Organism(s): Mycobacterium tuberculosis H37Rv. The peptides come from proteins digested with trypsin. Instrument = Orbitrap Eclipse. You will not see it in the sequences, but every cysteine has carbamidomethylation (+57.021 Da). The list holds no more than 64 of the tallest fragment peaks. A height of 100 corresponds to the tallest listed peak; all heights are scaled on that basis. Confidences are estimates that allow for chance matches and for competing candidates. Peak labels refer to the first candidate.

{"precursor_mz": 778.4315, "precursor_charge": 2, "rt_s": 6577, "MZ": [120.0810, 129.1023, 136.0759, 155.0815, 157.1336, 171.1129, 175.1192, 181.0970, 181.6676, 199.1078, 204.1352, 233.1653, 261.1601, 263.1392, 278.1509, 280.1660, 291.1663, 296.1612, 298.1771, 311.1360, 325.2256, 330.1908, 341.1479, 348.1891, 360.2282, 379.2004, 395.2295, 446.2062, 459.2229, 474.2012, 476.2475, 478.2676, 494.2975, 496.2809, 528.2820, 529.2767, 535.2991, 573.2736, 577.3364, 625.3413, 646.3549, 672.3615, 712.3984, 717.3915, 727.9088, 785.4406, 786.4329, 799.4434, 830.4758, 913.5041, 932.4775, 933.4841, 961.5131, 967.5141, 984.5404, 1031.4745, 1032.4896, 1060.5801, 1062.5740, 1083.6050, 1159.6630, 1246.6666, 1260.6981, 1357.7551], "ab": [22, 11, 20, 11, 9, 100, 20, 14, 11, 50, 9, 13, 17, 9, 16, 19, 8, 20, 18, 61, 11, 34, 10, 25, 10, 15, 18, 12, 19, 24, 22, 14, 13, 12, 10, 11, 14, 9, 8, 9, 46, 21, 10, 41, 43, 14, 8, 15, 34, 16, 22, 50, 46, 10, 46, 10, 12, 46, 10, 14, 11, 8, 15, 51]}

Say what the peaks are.
a2 = 171.1129, y14 = 1357.7551, b2 = 199.1078, y10 = 961.5131, y7 = 646.3549, y11 = 1060.5801, y15^2 = 727.9088, y8 = 717.3915, y9 = 830.4758, y4 = 348.1891, y5 = 476.2475, b3 = 296.1612, y5-NH3 = 459.2229, int. PTV-H2O = 280.1660, int. PPTV = 395.2295, int. PTV = 298.1771, b3-H2O = 278.1509, b4-H2O = 379.2004, y13 = 1260.6981, b5-H2O = 478.2676, b2-H2O = 181.0970, int. PPTVV = 494.2975, b5 = 496.2809, y1-H2O = 129.1023, y12 = 1159.6630, int. PPTVVM = 625.3413, y2 = 204.1352, b6-H2O = 577.3364, y3 = 291.1663

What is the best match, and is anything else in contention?
TPPTVVMLAGLQGSGK [0.99]

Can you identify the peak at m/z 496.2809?
Identity of m/z 496.2809: b5 - the first 5 residues (TPPTV), charge 1+.

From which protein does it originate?
Signal recognition particle protein (ffh, P9WGD7), residues 98 to 113.